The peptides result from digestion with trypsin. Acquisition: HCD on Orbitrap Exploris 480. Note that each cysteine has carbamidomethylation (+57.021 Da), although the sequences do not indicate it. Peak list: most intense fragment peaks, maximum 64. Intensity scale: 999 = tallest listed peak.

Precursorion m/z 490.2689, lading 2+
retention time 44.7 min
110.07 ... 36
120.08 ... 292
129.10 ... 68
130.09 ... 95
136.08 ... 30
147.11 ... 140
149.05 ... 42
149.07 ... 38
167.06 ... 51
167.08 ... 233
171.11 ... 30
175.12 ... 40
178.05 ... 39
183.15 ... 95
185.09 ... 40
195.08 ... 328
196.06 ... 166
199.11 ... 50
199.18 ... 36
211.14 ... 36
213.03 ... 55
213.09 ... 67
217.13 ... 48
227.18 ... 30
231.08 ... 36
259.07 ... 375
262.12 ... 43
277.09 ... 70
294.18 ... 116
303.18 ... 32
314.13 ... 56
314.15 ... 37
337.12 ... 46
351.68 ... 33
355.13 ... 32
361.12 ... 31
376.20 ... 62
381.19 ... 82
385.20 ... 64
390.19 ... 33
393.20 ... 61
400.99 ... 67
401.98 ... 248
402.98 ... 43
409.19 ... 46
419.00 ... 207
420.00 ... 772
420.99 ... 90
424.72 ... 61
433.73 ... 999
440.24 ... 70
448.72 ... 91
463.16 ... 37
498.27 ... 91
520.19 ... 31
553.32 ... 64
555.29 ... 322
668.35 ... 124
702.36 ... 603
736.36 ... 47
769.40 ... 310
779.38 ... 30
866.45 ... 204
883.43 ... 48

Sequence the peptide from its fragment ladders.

The precursor ion at m/z 490.2689 carries charge 2+, so its neutral mass is 978.523 Da.

From the C-terminus, the y series, with water plus one proton (19.018) as its origin:
y1 175.12: +156.10 = R
y2 303.18: +128.06 = Q
y3 440.24: +137.06 = H
y4 553.32: +113.08 = L/I
y5 668.35: +115.03 = D
y6 769.40: +101.05 = T
y7 866.45: +97.05 = P
Subtracting the last y ion from MH+: 113.08 = L/I

Peptide matched to the spectrum: IPTDIHQR, computed mass 978.525 Da. These steps cannot tell L from I.

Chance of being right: 0.99
Fragment annotation:
y1+	175.12
y2+	303.18
y3+	440.24
y4+	553.32
y5+	668.35
y6+	769.40
y6++	385.20
y7+	866.45
y7++	433.73
b2+	211.14
y6-H2O++	376.20
y7-H2O++	424.72
b3-H2O+	294.18
a2+	183.15
internal PTD	314.13
Imm-H	110.07